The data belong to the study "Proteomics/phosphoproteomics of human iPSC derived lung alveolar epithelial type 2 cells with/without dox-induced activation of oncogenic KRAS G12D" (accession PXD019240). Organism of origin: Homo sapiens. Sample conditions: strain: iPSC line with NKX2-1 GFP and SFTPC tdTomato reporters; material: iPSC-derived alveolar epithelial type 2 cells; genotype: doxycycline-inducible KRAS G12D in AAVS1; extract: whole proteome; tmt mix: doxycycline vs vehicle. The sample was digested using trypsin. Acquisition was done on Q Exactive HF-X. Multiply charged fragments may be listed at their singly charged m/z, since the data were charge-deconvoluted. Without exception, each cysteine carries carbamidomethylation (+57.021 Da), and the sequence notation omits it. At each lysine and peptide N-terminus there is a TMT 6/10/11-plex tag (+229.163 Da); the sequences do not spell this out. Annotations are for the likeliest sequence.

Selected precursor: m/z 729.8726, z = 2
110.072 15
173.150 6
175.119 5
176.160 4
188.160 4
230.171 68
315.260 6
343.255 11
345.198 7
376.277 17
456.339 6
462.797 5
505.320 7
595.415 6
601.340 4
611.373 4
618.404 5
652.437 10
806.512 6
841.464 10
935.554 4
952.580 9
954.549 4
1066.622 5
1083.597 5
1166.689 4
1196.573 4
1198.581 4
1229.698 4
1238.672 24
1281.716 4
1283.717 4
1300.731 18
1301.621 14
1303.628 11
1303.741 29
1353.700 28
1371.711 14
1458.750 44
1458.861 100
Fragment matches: b(1) at 343.255 | b(2) at 456.339 | b(7) at 952.580 | b(8) at 1066.622 | b(10) at 1238.672 | b(11) at 1353.700 | b(3)-NH3 at 595.415 | b(4)-NH3 at 652.437 | b(6)-NH3 at 806.512 | b(7)-NH3 at 935.554 | a(1) at 315.260 | parent at 1458.750 | whole tag at 230.171
Call: LIRGPGENGDDS
ID confidence: high, 99%
PTMs: only the fixed ones; Monoisotopic mass: 1457.7313 Da; Precursor mass error: -0.5 ppm; Share of listed intensity explained: 42%; Bond coverage: 6 of 11; From protein: Twinfilin-2 (TWF2, Q6IBS0); Species: Homo sapiens; Residues whose order the peaks leave open: R3-E7, G9-D10